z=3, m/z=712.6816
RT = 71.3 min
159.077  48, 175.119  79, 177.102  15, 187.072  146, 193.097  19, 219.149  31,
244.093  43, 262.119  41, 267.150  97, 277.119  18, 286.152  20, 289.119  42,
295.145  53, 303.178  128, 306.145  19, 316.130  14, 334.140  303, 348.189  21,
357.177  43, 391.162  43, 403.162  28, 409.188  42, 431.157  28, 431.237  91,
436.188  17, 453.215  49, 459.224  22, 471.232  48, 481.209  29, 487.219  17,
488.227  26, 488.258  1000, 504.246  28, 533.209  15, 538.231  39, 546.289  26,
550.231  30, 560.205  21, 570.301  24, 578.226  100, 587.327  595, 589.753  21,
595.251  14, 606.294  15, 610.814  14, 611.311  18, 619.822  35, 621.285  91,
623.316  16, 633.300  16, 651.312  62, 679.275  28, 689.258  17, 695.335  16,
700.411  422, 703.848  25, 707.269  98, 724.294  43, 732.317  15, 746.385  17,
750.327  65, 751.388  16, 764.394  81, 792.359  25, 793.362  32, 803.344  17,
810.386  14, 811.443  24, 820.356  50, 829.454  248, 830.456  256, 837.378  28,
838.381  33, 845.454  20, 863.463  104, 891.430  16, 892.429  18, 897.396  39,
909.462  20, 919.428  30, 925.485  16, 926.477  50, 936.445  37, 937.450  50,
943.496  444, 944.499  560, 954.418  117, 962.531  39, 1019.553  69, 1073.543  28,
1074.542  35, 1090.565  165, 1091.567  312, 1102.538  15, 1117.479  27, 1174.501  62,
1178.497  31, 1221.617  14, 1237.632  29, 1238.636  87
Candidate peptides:
#1 ELDHGVLVVGYGFEGTDSNK (0.90)
Mods: none
Calculated mass: 2135.0171 Da
Mass error: +2.7 ppm
Intensity explained: 11%
Cleavages seen: 10 of 19
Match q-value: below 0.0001
Taxon: Cricetulus griseus
Measured neutral mass: 2135.023 Da
Order taken from the database: E1-V6, G15-D17, S18-K20
Explained peaks:
* 348.19 = y3
* 621.29 = y6
* 623.32 = a6
* 633.30 = b6-H2O
* 651.31 = b6
* 732.32 = y7-H2O
* 746.39 = b7-H2O
* 750.33 = y7
* 764.39 = b7
* 845.45 = b8-H2O
* 863.46 = b8
* 897.40 = y8
* 954.42 = y9
* 962.53 = b9
* 1019.55 = b10
* 1117.48 = y10
* 1174.50 = y11
* 1221.62 = b12-H2O
Probable second peptide in the scan: GEFFNELVGQQR [z=2] - y1 175.12, b2 187.07, y2 303.18, b3 334.14, y3 431.24, b4 481.21, y4 488.26, y5 587.33, b5 595.25, y6 700.41, b6 724.29, y7 829.45, b7 837.38, b8 936.45, y8 943.50, y9 1090.57, y10 1237.63

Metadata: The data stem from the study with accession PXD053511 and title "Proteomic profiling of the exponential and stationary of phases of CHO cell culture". The sample analysed here came from Cricetulus griseus. The peptides result from digestion with trypsin. Note that the data were acquired on Orbitrap Eclipse with HCD fragmentation.